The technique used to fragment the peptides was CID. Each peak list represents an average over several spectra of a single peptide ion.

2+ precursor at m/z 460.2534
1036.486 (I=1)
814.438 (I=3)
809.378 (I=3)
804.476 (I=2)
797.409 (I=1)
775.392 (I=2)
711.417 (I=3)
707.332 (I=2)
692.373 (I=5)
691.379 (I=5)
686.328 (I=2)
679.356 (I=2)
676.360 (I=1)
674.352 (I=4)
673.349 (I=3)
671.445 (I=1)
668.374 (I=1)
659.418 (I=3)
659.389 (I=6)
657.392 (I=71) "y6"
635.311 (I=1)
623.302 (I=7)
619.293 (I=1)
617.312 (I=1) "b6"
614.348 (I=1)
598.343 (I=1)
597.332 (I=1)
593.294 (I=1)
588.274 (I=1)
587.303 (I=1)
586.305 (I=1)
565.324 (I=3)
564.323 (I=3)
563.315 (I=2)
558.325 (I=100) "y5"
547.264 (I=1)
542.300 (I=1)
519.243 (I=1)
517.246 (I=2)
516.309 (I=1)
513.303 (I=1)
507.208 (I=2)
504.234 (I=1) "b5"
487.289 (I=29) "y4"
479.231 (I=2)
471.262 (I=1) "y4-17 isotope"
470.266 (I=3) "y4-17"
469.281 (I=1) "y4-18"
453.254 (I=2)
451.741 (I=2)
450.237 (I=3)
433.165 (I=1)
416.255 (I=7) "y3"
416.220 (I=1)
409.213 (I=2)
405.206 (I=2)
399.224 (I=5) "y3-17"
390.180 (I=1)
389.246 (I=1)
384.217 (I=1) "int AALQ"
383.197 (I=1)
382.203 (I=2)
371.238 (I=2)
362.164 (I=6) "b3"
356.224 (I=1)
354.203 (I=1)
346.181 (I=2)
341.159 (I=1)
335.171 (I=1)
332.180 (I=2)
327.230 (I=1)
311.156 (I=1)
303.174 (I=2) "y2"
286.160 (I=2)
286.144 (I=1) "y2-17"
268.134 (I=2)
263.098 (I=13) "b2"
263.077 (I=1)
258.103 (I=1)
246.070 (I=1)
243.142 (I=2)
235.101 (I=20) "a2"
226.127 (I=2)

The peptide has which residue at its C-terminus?
Arginine, i.e. R.

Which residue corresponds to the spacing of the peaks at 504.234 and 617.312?
For a gap of 113.078, the match is leucine or isoleucine (L/I), with residue mass 113.084.

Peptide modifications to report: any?
No, none to report.

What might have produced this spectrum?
{"DFVAALQR": "99%"}